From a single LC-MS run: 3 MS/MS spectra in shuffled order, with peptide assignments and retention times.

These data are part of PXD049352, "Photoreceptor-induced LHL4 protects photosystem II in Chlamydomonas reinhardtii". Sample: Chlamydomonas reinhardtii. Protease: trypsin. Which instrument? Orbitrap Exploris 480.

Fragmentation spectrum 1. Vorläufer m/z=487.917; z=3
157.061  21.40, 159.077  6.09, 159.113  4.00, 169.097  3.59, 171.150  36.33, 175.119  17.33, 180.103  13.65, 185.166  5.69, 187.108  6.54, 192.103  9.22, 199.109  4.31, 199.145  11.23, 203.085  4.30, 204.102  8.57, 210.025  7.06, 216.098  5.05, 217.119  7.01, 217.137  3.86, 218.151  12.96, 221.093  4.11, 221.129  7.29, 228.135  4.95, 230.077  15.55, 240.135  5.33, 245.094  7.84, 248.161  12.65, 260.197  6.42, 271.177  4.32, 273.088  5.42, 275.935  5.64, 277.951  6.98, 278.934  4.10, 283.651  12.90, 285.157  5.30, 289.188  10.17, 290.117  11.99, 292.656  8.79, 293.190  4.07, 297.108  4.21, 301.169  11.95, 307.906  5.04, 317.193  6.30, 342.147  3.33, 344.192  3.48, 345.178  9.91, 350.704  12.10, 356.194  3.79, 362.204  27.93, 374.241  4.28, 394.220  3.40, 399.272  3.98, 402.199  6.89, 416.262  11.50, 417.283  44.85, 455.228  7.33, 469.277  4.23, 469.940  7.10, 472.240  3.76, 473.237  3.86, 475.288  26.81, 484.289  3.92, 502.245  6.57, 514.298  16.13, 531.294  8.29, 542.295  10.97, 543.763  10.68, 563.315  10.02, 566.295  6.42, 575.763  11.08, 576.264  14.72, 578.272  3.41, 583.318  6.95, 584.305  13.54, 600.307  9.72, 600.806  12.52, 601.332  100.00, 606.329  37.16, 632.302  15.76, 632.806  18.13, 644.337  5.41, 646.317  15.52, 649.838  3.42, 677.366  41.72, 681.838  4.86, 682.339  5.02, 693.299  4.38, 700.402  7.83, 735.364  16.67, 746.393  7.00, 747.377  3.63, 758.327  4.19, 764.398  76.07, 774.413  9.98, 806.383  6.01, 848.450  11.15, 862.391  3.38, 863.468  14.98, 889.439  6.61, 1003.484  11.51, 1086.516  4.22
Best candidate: VVIM[Oxidation]NDKDDVAAR
Confidence: high
Identified fragments: 171.150 = a(2), 175.119 = y(1), 199.145 = b(2), 317.193 = y(3), 416.262 = y(4), 502.245 = y(9)++, 531.294 = y(5), 543.763 = y(10)-CH4SO++, 575.763 = y(10)++, 576.264 = y(10)++ M+1, 600.307 = y(11)-CH4SO++, 600.806 = y(11)-CH4SO++ M+1, 632.302 = y(11)++, 632.806 = y(11)++ M+1, 646.317 = y(6), 649.838 = y(12)-CH4SO++, 681.838 = y(12)++, 682.339 = y(12)++ M+1, 774.413 = y(7), 889.439 = y(8), 1003.484 = y(9), 1086.516 = y(10)-CH4SO
Recorded at 26.9 min

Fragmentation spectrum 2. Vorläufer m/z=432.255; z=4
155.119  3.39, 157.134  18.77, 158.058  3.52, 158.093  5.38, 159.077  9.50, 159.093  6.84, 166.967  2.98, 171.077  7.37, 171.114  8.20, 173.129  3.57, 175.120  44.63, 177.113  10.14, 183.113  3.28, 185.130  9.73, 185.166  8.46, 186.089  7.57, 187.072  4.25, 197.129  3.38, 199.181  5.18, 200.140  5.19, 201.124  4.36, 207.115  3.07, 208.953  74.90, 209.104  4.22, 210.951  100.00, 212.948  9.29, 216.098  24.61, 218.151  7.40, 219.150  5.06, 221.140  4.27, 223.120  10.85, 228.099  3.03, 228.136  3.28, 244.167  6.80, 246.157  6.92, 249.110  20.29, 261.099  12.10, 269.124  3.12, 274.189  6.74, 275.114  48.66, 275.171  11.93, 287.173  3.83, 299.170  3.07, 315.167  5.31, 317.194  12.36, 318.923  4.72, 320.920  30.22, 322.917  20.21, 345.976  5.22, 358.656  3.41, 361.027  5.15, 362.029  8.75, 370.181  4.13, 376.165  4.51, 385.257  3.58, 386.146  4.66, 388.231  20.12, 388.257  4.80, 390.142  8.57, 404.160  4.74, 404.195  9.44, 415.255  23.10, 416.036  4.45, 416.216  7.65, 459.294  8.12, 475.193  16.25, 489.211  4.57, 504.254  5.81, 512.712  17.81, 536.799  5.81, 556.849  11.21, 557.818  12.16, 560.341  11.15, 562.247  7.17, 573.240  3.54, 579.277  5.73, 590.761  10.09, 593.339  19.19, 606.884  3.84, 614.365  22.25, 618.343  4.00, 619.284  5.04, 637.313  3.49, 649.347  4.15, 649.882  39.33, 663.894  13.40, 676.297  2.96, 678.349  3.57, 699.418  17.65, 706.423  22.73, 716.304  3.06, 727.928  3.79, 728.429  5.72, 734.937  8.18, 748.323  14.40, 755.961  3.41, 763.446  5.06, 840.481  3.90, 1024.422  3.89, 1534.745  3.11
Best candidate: SGAVLLDVRLADKAAAR
Confidence: high
Identified fragments: 158.093 = y(1)-NH3, 175.120 = y(1), 216.098 = b(3), 246.157 = y(2), 287.173 = a(4), 315.167 = b(4), 317.194 = y(3), 388.231 = y(4), 593.339 = y(11)++, 649.882 = y(12)++, 706.423 = y(13)++, 755.961 = y(14)++
Recorded at 48.0 min

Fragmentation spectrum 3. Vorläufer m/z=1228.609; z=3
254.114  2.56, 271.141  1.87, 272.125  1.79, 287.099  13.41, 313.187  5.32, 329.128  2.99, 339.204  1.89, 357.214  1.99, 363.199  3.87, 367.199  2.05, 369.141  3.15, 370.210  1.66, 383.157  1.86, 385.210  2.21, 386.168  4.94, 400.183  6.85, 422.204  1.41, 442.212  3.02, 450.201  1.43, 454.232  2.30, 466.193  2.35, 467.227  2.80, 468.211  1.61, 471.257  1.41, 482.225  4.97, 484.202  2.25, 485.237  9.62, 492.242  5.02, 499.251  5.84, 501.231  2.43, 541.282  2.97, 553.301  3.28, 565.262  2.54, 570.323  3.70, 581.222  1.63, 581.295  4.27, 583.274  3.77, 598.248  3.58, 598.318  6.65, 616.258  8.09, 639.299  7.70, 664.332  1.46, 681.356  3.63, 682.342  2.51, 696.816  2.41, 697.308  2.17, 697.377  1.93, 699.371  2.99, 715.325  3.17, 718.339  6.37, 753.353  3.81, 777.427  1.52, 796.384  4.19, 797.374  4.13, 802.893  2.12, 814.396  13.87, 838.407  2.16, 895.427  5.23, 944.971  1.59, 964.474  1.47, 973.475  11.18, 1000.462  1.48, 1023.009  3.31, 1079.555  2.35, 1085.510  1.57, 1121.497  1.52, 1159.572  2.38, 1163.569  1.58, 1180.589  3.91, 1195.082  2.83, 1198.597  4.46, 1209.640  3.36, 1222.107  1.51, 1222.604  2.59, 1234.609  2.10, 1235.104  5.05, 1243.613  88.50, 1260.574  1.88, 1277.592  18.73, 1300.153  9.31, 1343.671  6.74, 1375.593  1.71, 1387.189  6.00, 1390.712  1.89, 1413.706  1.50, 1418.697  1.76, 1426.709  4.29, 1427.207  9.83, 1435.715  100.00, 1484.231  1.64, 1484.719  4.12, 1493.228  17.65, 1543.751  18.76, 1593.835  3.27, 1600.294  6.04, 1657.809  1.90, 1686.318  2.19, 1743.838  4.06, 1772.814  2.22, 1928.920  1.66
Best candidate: VVNGDLTDPSSIPAC[Carbamidomethyl]LVGVNAVIDC[Carbamidomethyl]ATARPEESTR
Confidence: high
Identified fragments: 254.114 = PSS-H2O internal, 271.141 = VNG internal, 272.125 = PSS internal, 287.099 = NGD internal, 313.187 = b(3), 329.128 = PAC[Carbamidomethyl] internal, 363.199 = y(3), 370.210 = b(4), 385.210 = PSSI internal, 386.168 = VNGD internal, 400.183 = NGDL internal, 442.212 = IPAC[Carbamidomethyl] internal, 467.227 = b(5)-H2O, 468.211 = b(5)-NH3, 485.237 = b(5), 492.242 = y(4), 541.282 = PAC[Carbamidomethyl]LV internal, 553.301 = PSSIPA internal, 570.323 = a(6), 581.295 = b(6)-NH3, 598.318 = b(6), 639.299 = y(11)++, 681.356 = b(7)-H2O, 682.342 = b(7)-NH3, 696.816 = y(12)++, 699.371 = b(7), 718.339 = y(6), 753.353 = y(13)++, 796.384 = b(8)-H2O, 797.374 = b(8)-NH3, 802.893 = y(14)++, 814.396 = b(8), 838.407 = y(15)++, 895.427 = y(16)++, 944.971 = y(17)++, 964.474 = y(18)-H2O++, 973.475 = y(18)++, 1023.009 = y(19)++, 1079.555 = y(20)++, 1085.510 = b(11), 1159.572 = y(21)++, 1180.589 = b(12)-H2O, 1195.082 = y(22)++, 1198.597 = b(12), 1222.604 = precursor-H2O+++, 1234.609 = y(23)-H2O++, 1235.104 = y(23)-NH3++, 1243.613 = y(23)++, 1260.574 = y(11)-NH3, 1277.592 = y(11), 1300.153 = y(24)++, 1343.671 = y(25)++, 1375.593 = y(12)-NH3, 1387.189 = y(26)++, 1426.709 = y(27)-H2O++, 1427.207 = y(27)-NH3++, 1435.715 = y(27)++, 1484.231 = y(28)-H2O++, 1484.719 = y(28)-NH3++, 1493.228 = y(28)++, 1543.751 = y(29)++, 1600.294 = y(30)++, 1657.809 = y(31)++, 1686.318 = y(32)++, 1772.814 = y(16)-NH3, 1928.920 = y(18)-NH3
Recorded at 95.9 min